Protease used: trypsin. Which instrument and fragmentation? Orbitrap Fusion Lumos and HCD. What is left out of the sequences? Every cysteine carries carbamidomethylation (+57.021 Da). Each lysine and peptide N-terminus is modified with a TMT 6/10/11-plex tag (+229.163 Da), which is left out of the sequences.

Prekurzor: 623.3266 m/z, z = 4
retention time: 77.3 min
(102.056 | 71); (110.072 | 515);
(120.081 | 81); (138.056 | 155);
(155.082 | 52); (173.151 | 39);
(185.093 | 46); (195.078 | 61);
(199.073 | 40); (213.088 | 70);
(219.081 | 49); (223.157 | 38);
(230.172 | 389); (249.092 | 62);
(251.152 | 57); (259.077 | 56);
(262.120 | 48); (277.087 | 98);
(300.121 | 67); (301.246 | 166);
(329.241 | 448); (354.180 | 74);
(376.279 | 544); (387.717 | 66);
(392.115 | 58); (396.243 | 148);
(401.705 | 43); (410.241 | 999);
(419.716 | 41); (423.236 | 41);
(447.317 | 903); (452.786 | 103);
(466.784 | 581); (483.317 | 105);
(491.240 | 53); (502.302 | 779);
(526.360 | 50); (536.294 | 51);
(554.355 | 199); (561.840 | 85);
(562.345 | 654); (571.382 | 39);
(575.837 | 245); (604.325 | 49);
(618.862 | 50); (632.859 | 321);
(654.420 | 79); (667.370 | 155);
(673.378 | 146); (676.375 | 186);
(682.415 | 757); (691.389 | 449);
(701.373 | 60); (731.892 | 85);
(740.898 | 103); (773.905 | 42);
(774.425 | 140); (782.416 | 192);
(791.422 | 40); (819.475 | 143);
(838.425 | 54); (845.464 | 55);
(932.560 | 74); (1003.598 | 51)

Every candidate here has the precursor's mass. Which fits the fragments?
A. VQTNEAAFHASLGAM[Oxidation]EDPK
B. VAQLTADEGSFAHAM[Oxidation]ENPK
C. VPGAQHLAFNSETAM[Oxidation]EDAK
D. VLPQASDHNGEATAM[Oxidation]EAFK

The answer is C.

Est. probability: 0.99
Marked peaks: Imm-E (102.056); Imm-H (110.072); Imm-F (120.081); int(PG) (155.082); int(AM[Oxidation]) (219.081); int(HL-CO) (223.157); intact tag (230.172); int(M[Oxidation]E-CO) (249.092); int(HL) (251.152); int(M[Oxidation]E-H2O) (259.077); int(FN) (262.120); int(M[Oxidation]E) (277.087); a1 (301.246); b1 (329.241); int(PGAQ) (354.180); y1 (376.279); y5-CH4SO++ (387.717); int(M[Oxidation]ED) (392.115); b6++ (410.241); y5++ (419.716); y2 (447.317); b7++ (466.784); b3 (483.317); int(PGAQH) (491.240); b8++ (502.302); a4 (526.360); b4 (554.355); y3 (562.345); b9++ (575.837); int(PGAQHL) (604.325); b10++ (632.859); a5 (654.420); b11-H2O++ (667.370); y4-H2O (673.378); b11++ (676.375); b5 (682.415); y4 (691.389); b12-H2O++ (731.892); b12++ (740.898); y5-CH4SO (774.425); b13-H2O++ (782.416); b13++ (791.422); b6 (819.475); y5 (838.425); y6-CH4SO (845.464); b7 (932.560); b8 (1003.598)